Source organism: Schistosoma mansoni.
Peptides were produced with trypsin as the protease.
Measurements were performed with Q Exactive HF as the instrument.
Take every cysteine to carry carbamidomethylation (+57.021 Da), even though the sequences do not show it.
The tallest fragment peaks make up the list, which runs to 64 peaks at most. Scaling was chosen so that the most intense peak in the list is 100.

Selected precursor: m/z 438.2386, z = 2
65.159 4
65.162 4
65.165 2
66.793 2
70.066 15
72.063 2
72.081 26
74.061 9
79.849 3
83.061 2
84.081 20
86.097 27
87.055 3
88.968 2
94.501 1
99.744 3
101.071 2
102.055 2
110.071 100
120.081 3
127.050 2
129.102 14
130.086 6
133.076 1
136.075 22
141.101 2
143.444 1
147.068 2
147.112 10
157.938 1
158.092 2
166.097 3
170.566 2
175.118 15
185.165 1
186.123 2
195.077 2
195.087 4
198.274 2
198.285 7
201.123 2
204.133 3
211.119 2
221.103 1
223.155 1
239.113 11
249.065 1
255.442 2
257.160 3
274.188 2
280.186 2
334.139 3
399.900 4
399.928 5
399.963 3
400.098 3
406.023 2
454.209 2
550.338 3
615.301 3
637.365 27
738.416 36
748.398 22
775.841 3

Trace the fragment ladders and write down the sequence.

Since the precursor at m/z 438.2386 has charge 2+, its neutral mass is 874.463 Da.

Beginning at water plus a proton (19.018), read the y ions from the C-terminus:
y1 175.118: +156.100 = R
y2 274.188: +99.070 = V
y4 550.338: +276.150 = maybe L/I + Y; order not shown
y5 637.365: +87.027 = S
y6 738.416: +101.051 = T
The gap from the last y ion to the whole peptide (MH+) is 137.05, which corresponds to H

So far the sequence reads HTS[276.150 Da]VR, with masses in place of the unread parts.

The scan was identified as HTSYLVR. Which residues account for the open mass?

276.150 = YL (calculated 276.147)
Its calculated mass is 874.466 Da, and the precursor gives 874.463.

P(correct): 98%
Fragment ions: 175.12 y1 | 274.19 y2 | 550.34 y4 | 637.37 y5 | 738.42 y6 | 239.11 b2 | 158.09 y1-17 | 257.16 y2-17 | 221.10 b2-18 | 211.12 a2 | 72.08 imm. V | 74.06 imm. T | 86.10 imm. L/I | 110.07 imm. H | 136.08 imm. Y